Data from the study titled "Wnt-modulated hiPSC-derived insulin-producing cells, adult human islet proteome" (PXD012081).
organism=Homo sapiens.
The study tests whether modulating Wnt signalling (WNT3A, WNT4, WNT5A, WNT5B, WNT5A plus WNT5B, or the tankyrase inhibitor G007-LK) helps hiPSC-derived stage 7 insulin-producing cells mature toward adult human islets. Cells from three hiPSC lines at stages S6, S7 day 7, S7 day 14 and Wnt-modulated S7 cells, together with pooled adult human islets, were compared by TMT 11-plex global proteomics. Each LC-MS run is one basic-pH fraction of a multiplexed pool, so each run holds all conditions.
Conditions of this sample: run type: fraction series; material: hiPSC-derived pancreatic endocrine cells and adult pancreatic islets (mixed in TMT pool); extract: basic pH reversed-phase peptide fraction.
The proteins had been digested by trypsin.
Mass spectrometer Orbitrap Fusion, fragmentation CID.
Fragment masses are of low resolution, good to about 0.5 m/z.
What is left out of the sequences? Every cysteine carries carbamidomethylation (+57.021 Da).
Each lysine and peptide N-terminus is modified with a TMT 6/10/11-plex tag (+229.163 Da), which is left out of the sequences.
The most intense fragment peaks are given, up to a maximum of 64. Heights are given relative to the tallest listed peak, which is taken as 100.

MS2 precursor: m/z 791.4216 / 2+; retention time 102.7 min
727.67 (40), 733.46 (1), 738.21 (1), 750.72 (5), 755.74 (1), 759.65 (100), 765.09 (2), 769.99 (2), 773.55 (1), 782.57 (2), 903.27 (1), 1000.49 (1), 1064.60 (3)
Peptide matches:
- FLNEM(ox)IAPVM(ox)R, 60%
Observed mass: 1580.829 Da
Assignments: b7 at 1064.60